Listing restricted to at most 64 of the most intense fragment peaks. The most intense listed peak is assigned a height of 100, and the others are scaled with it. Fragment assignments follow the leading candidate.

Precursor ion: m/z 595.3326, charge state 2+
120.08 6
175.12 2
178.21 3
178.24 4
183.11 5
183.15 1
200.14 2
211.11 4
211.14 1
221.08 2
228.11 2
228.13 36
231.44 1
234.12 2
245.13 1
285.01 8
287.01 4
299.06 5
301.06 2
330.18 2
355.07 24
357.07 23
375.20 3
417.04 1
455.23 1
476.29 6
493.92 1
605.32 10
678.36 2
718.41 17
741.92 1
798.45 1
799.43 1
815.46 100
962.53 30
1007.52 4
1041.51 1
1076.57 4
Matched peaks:
F immonium	120.08
y1+	175.12
int PL-CO	183.15
a2+	200.14
b2-NH3+	211.11
int PL	211.14
b2+	228.13
int FP	245.13
b3+	375.20
b4-NH3+	455.23
y4+	476.29
y5+	605.32
y6+	718.41
y7+	815.46
y8+	962.53
y9+	1076.57
Top hit: LNFPLETSLR - firm
Modifications: none
Monoisotopic mass: 1188.6503 Da
Intensity explained: 69%
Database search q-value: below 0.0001
Species: Trichoplusia ni
Precursor neutral mass: 1188.651 Da
Residues whose order the peaks leave open: T7-L9

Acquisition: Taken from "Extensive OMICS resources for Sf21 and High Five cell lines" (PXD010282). The study's record names Spodoptera frugiperda and Trichoplusia ni. Recorded for this sample: strain: High Five; material: cells; extract: tryptic peptides, high pH reversed-phase prefractionated; method: MaxQuant Andromeda peak list, HCD FTMS. Digestion enzyme: trypsin. Fragment m/z values are singly charged equivalents where a charge could be assigned, and as recorded otherwise.